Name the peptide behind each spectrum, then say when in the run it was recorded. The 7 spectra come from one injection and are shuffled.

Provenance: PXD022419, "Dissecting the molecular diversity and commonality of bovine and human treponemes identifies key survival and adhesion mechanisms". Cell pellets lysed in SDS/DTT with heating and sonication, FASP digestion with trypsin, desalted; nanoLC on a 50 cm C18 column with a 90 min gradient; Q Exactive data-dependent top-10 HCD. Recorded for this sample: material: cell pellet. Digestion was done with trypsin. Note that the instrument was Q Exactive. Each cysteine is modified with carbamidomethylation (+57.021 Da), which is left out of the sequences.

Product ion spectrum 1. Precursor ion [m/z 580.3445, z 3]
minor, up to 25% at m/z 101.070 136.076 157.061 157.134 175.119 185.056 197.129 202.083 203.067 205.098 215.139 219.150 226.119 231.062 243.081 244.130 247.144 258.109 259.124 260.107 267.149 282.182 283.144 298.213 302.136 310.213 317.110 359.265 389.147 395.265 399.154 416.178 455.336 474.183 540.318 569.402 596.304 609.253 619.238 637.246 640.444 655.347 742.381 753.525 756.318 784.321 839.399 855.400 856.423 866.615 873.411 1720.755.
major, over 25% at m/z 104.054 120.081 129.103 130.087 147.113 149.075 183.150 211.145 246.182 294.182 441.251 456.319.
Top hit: MQELDKQLLALPLVK
Confidence in the match: 99%
Marked peaks: 101.07 (immonium Q), 104.05 (immonium M), 129.10 (y1-H2O), 130.09 (y1-NH3), 147.11 (y1), 243.08 (b2-NH3), 246.18 (y2), 260.11 (b2), 282.18 (int. ALP), 298.21 (int. LLA), 310.21 (int. PLV), 359.27 (y3), 389.15 (b3), 395.27 (int. LALP), 456.32 (y4), 569.40 (y5), 640.44 (y6), 753.53 (y7), 855.40 (b7-H2O), 866.62 (y8), 873.41 (b7)
Eluted at 61.0 min

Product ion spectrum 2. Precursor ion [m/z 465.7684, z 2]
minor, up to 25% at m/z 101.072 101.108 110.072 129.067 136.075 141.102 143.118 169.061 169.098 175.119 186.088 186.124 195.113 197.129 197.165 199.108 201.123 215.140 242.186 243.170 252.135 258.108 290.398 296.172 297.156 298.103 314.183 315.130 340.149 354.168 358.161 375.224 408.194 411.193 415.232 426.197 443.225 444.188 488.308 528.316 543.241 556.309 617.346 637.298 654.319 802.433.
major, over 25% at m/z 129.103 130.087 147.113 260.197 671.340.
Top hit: KGQEIDLK
Confidence in the match: 99%
Marked peaks: 101.07 (immonium Q), 101.11 (a1), 129.10 (y1-H2O), 130.09 (y1-NH3), 147.11 (y1), 169.10 (b2-NH3), 186.09 (int. GQ), 186.12 (b2), 242.19 (y2-H2O), 243.17 (y2-NH3), 258.11 (int. QE), 260.20 (y2), 296.17 (b3-H2O), 297.16 (b3-NH3), 314.18 (b3), 315.13 (int. GQE), 340.15 (int. EID-H2O), 358.16 (int. EID), 375.22 (y3), 415.23 (a4), 426.20 (b4-NH3), 443.23 (b4), 488.31 (y4), 528.32 (a5), 556.31 (b5), 617.35 (y5), 671.34 (b6), 802.43 (y7)
Eluted at 19.8 min

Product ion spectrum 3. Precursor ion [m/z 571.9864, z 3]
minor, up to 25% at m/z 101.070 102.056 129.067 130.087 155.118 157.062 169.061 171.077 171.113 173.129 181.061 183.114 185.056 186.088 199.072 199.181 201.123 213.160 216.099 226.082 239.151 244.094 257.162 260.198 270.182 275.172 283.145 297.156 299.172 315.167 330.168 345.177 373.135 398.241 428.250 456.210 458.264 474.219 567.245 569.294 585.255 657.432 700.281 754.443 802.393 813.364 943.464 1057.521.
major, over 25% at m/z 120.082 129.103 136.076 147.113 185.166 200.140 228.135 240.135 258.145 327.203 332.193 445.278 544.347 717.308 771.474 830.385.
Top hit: NEEKTDLINIVIGQK
Confidence in the match: 99%
Marked peaks: 102.06 (immonium E), 129.10 (y1-H2O), 130.09 (y1-NH3), 147.11 (y1), 171.11 (int. IG), 185.17 (int. IV-CO), 186.09 (int. GQ), 200.14 (int. IN-CO), 213.16 (int. IV), 216.10 (a2), 226.08 (b2-H2O), 228.14 (int. IN), 244.09 (b2), 257.16 (y2-H2O), 258.15 (y2-NH3), 270.18 (int. VIG), 275.17 (y2), 299.17 (int. IGQ), 315.17 (y3-NH3), 327.20 (int. NIV), 330.17 (int. TDL), 332.19 (y3), 345.18 (int. KTD), 373.14 (b3), 398.24 (int. VIGQ), 428.25 (y4-NH3), 445.28 (y4), 458.26 (int. KTDL), 474.22 (int. EKTD), 544.35 (y5), 585.26 (b5-NH3), 657.43 (y6), 700.28 (b6-NH3), 717.31 (b6), 754.44 (y7-NH3), 771.47 (y7), 802.39 (a7), 813.36 (b7-NH3), 830.39 (b7), 1057.52 (b9)
Eluted at 54.0 min

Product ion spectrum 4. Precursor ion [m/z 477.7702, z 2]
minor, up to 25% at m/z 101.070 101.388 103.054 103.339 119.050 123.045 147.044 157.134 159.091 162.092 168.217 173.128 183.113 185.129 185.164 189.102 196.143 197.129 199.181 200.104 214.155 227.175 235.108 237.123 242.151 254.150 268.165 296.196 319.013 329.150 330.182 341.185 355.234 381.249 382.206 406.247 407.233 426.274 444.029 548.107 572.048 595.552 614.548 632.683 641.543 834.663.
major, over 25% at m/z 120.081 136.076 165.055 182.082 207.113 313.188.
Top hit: LAQLLSFY
Confidence in the match: 99%
Marked peaks: 101.07 (immonium Q), 120.08 (immonium F), 136.08 (immonium Y), 157.13 (a2), 182.08 (y1), 185.13 (b2), 199.18 (int. LL-CO), 200.10 (int. AQ), 207.11 (int. SF-CO), 214.16 (int. QL-CO), 227.18 (int. LL), 235.11 (int. SF), 242.15 (int. QL), 313.19 (b3), 329.15 (y2), 355.23 (int. QLL), 426.27 (b4)
Eluted at 73.9 min

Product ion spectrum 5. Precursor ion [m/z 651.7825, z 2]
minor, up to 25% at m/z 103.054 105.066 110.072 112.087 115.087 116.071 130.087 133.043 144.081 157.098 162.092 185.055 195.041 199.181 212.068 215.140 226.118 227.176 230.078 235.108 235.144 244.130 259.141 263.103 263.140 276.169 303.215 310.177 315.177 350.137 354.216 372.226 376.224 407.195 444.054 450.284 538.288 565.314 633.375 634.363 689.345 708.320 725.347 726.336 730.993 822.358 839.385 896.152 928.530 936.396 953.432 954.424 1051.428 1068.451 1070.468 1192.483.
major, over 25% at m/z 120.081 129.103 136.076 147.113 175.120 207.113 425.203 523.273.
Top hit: SFDNNCDFKR
Confidence in the match: 99%
Marked peaks: 112.09 (immonium R-NH3), 120.08 (immonium F), 133.04 (immonium C(cam)), 175.12 (y1), 207.11 (a2), 230.08 (int. DN), 235.11 (b2), 263.10 (int. FD), 276.17 (int. FK), 303.22 (y2), 350.14 (b3), 450.28 (y3), 565.31 (y4), 708.32 (y5-NH3), 725.35 (y5), 822.36 (y6-NH3), 839.39 (y6), 936.40 (y7-NH3), 953.43 (y7), 1051.43 (y8-NH3), 1068.45 (y8)
Eluted at 24.8 min

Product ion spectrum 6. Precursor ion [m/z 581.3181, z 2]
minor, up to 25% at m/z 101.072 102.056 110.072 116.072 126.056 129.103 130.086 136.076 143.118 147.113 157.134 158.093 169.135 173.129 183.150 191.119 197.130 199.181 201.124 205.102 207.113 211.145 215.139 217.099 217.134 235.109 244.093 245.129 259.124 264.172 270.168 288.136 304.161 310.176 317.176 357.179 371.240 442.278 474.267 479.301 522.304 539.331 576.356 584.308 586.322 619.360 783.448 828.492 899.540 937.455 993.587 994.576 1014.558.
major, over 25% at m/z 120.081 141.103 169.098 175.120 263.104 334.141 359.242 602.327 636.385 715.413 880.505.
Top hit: FDALIQDIAR
Confidence in the match: 99%
Marked peaks: 101.07 (immonium Q), 120.08 (immonium F), 158.09 (y1-NH3), 175.12 (y1), 235.11 (a2), 244.09 (int. QD), 263.10 (b2), 334.14 (b3), 357.18 (int. IQD), 359.24 (y3), 474.27 (y4), 602.33 (y5), 715.41 (y6), 828.49 (y7), 899.54 (y8), 1014.56 (y9)
Eluted at 55.6 min

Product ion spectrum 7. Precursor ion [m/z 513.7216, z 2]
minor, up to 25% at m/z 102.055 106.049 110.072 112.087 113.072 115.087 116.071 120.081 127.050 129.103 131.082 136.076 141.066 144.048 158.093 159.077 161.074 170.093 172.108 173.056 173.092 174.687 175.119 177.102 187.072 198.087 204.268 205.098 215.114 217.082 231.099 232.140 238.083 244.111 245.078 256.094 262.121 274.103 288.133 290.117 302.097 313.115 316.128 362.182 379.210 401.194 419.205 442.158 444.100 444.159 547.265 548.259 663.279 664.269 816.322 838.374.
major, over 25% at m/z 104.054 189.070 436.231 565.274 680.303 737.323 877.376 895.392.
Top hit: MGTGDEGFGR
Confidence in the match: 99%
Marked peaks: 102.06 (immonium E), 104.05 (immonium M), 112.09 (immonium R-NH3), 120.08 (immonium F), 131.08 (int. GT-CO), 141.07 (int. GT-H2O), 158.09 (y1-NH3), 159.08 (int. GT), 161.07 (a2), 173.06 (int. GD), 175.12 (y1), 177.10 (int. GF-CO), 187.07 (int. EG), 189.07 (b2), 205.10 (int. GF), 215.11 (y2-NH3), 217.08 (int. DE-CO), 232.14 (y2), 245.08 (int. DE), 256.09 (int. TGD-H2O), 262.12 (a3), 274.10 (int. TGD), 290.12 (b3), 302.10 (int. GDE), 362.18 (y3-NH3), 379.21 (y3), 419.21 (y4-NH3), 436.23 (y4), 444.16 (b5-H2O), 547.27 (y5-H2O), 565.27 (y5), 663.28 (y6-NH3), 680.30 (y6), 737.32 (y7), 838.37 (y8), 877.38 (y9-H2O), 895.39 (y9)
Eluted at 28.5 min